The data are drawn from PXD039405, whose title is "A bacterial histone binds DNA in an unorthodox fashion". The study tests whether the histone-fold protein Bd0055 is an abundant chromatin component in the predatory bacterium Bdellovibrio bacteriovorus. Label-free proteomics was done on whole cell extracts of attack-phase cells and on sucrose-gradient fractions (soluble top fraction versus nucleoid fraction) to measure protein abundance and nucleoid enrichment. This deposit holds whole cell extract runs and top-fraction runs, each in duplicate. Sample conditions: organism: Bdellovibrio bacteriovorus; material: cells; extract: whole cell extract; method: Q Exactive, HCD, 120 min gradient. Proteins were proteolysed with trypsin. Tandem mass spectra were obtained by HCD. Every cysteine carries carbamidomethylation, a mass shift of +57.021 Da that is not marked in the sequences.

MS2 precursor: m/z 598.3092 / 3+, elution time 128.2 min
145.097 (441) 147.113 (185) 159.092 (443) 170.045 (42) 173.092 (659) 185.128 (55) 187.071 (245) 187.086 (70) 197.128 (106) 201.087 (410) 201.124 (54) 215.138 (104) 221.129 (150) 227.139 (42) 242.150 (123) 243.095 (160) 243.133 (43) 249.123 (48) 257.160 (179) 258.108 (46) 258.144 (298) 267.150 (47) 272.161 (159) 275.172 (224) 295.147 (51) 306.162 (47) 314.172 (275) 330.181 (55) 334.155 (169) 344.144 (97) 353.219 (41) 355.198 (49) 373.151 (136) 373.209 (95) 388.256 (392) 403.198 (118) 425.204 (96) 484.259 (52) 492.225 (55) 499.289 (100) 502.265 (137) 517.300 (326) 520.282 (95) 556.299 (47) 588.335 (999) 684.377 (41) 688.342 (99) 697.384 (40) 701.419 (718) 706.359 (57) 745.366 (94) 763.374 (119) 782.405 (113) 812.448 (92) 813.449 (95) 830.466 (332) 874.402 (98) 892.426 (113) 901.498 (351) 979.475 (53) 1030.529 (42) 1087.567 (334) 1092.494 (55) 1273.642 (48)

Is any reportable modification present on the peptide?
No reportable modification.

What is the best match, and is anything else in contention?
1. TAVTFWGEAEIAELQK (high)

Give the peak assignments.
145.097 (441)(a2) 147.113 (185)(y1) 159.092 (443)(immonium W) 170.045 (42)(n/a) 173.092 (659)(b2) 185.128 (55)(IA internal) 187.071 (245)(GE internal) 187.086 (70)(n/a) 197.128 (106)(n/a) 201.087 (410)(EA internal) 201.124 (54)(VT internal) 215.138 (104)(EI-CO internal) 221.129 (150)(TF-CO internal) 227.139 (42)(n/a) 242.150 (123)(LQ internal) 243.095 (160)(n/a) 243.133 (43)(EI internal) 249.123 (48)(TF internal) 257.160 (179)(y2-H2O) 258.108 (46)(GEA internal) 258.144 (298)(y2-NH3) 267.150 (47)(n/a) 272.161 (159)(b3) 275.172 (224)(y2) 295.147 (51)(n/a) 306.162 (47)(FW-CO internal) 314.172 (275)(AEI internal) 330.181 (55)(n/a) 334.155 (169)(FW internal) 344.144 (97)(n/a) 353.219 (41)(n/a) 355.198 (49)(b4-H2O) 373.151 (136)(WGE internal) 373.209 (95)(b4) 388.256 (392)(y3) 403.198 (118)(n/a) 425.204 (96)(n/a) 484.259 (52)(n/a) 492.225 (55)(TFWG internal) 499.289 (100)(y4-H2O) 502.265 (137)(b5-H2O) 517.300 (326)(y4) 520.282 (95)(b5) 556.299 (47)(n/a) 588.335 (999)(y5) 684.377 (41)(n/a) 688.342 (99)(b6-H2O) 697.384 (40)(n/a) 701.419 (718)(y6) 706.359 (57)(b6) 745.366 (94)(b7-H2O) 763.374 (119)(b7) 782.405 (113)(n/a) 812.448 (92)(y7-H2O) 813.449 (95)(y7-NH3) 830.466 (332)(y7) 874.402 (98)(b8-H2O) 892.426 (113)(b8) 901.498 (351)(y8) 979.475 (53)(n/a) 1030.529 (42)(y9) 1087.567 (334)(y10) 1092.494 (55)(b10) 1273.642 (48)(y11)

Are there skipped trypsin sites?
The peptide contains none.